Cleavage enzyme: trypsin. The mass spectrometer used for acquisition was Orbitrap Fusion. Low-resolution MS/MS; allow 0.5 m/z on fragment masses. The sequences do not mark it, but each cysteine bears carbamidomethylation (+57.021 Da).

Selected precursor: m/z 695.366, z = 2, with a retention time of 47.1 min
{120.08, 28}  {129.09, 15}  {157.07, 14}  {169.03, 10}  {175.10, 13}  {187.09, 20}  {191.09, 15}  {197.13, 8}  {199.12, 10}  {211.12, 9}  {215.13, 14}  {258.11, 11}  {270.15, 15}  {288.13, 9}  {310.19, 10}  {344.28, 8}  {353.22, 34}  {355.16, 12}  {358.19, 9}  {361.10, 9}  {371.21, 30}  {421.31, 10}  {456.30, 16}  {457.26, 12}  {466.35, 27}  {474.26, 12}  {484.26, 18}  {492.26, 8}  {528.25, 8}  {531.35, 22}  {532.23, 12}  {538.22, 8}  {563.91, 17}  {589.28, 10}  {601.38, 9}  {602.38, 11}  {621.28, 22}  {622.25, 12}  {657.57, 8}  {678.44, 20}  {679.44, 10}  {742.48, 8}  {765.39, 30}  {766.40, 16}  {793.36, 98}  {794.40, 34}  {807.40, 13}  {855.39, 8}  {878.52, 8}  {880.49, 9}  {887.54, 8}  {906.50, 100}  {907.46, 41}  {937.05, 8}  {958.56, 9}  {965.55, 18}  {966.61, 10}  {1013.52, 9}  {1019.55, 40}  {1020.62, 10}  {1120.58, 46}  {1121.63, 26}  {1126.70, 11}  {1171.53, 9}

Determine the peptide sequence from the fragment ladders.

The precursor ion at m/z 695.366 carries charge 2+, so its neutral mass is 1388.717 Da.

Reading from the C-terminal end, the y series starts at water plus a proton (19.018):
y1 175.10: +156.08 = R
y2 361.10: +186.00 = W
y3 492.26: +131.16 = M
y4 621.28: +129.02 = E
y6 793.36: +172.08 = a gap that fits A + T, or D + G (order open)
y7 906.50: +113.14 = L/I
y8 1019.55: +113.05 = L/I
y9 1120.58: +101.03 = T
Step from the last y ion to MH+: 269.14 = a gap that fits L/I + R (order open)

Take a proton (1.007) as the start and read the b series from the N-terminus:
b(n) 157.07: +156.06 = a gap that fits R, or G + V (order open)
b(n) 270.15: +113.08 = L/I
b(n) 371.21: +101.06 = T
b(n) 484.26: +113.05 = L/I

Partial sequence: (156.06 Da)LTLL(172.08 Da)EMWR. Leu and Ile weigh the same, so both are written L.

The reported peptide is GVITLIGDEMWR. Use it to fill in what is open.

156.06 = GV (calculated 156.090)
172.08 = GD (calculated 172.048)
Peptide mass: 1388.712 Da (calculated).

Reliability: firm, 99%
Marked peaks: 906.50 (y7), 793.36 (y6), 1120.58 (y9), 907.46 (y7 iso1), 1019.55 (y8), 353.22 (b4-H2O), 794.40 (y6 iso1), 371.21 (b4), 466.35 (b5-H2O), 1121.63 (y9 iso1), 621.28 (y4), 484.26 (b5), 456.30 (a5), 270.15 (b3), 129.09 (a2), 157.07 (b2), 175.10 (y1), 474.26 (y3-H2O), 1020.62 (y8 iso1), 361.10 (y2), 880.49 (b9-H2O), 492.26 (y3), 657.57 (y11-H2O²⁺)